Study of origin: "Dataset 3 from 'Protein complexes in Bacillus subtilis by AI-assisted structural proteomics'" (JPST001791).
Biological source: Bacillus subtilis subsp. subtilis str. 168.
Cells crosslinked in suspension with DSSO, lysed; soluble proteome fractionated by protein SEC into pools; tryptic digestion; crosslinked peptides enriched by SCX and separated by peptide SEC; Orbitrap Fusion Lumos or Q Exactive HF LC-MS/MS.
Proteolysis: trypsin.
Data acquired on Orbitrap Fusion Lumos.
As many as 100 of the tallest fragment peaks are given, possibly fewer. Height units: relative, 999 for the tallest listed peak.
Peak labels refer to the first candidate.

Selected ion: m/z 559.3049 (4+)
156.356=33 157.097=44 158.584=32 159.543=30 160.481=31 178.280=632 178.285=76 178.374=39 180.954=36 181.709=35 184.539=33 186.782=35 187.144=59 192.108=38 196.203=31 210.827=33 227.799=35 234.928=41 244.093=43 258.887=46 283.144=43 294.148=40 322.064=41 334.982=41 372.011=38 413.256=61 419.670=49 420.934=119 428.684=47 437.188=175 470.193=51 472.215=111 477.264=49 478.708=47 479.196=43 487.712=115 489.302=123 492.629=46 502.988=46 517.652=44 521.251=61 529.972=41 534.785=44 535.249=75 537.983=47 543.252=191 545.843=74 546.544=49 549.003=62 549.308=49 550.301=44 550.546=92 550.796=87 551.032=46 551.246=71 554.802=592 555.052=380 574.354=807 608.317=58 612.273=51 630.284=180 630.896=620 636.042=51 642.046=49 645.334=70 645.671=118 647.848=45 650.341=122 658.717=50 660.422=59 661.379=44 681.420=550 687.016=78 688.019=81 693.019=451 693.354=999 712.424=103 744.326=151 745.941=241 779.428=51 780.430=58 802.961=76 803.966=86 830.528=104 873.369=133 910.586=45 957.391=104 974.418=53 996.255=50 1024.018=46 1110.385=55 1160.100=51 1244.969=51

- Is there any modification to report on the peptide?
  The answer is no.

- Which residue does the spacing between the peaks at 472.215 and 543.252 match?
  The peaks are 71.037 apart, matching alanine (A) with residue mass 71.037.

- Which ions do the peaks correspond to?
  244.09 is internal NE, 420.93 is y11³⁺, 437.19 is b8²⁺, 472.22 is b4, 478.71 is b9-H2O²⁺, 479.20 is b9-NH3²⁺, 487.71 is b9²⁺, 489.30 is y8²⁺, 535.25 is b10-H2O²⁺, 543.25 is b5, 545.84 is y9²⁺, 554.80 is parent-H2O⁴⁺, 555.05 is parent-NH3⁴⁺, 574.35 is y10²⁺, 612.27 is b6-H2O, 630.28 is b6, 630.90 is y11²⁺, 660.42 is y5, 681.42 is y12²⁺, 744.33 is b7, 745.94 is y13²⁺, 802.96 is y14²⁺, 830.53 is y7, 873.37 is b8, 957.39 is b9-NH3, 974.42 is b9

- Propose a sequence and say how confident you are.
  DRAEASNETIGLFGLLRMLK (secure, 99%)

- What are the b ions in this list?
  b4, b5, b6, b7, b8 and b9.

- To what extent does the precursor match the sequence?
  The calculated m/z equals 559.3045; accordingly, the error equals +0.7 ppm.